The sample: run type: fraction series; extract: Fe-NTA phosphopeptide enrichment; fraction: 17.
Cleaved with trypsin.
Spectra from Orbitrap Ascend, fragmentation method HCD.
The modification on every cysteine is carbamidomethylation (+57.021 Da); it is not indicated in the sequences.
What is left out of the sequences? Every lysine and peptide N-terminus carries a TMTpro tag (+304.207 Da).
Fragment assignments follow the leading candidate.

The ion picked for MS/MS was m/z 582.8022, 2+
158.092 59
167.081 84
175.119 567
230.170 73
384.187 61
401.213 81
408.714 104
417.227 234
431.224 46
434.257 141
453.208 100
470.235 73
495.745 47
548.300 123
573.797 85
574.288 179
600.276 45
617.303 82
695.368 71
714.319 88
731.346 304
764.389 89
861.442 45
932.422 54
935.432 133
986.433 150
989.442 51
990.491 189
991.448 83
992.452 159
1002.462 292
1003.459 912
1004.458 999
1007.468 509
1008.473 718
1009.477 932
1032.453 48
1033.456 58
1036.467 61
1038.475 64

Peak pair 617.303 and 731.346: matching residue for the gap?
Difference 114.043, in line with asparagine (N) (residue mass 114.043).

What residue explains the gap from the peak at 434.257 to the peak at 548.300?
Observed difference: 114.043. Matching residue: asparagine (N). Residue mass: 114.043.

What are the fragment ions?
175.119: y1+ +R
401.213: y3+ +PE
470.235: y4+ +S(-h2o)
617.303: y5+ +F
731.346: y6+ +N
434.257: b1+ +E
548.300: b2+ +N
695.368: b3+ +F
764.389: b4+ +S(-h2o)
861.442: b5+ +P
990.491: b6+ +E
158.092: y1-NH3+
384.187: y3-NH3+
453.208: y4-NH3+
600.276: y5-NH3+
714.319: y6-NH3+
573.797: p-H2O++
574.288: p-NH3++

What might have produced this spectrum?
ENFS(-h2o)PER, 90%

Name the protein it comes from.
E3 ubiquitin-protein ligase RBBP6 (RBBP6, Q7Z6E9), residues 858 to 864.

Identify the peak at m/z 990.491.
The peak at m/z 990.491 belongs to b6+, i.e. the first 6 residues (ENFSPE), charge 1+.

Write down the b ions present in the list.
b1, b2, b3, b4, b5 and b6.

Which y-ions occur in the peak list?
y1, y3, y4, y5 and y6.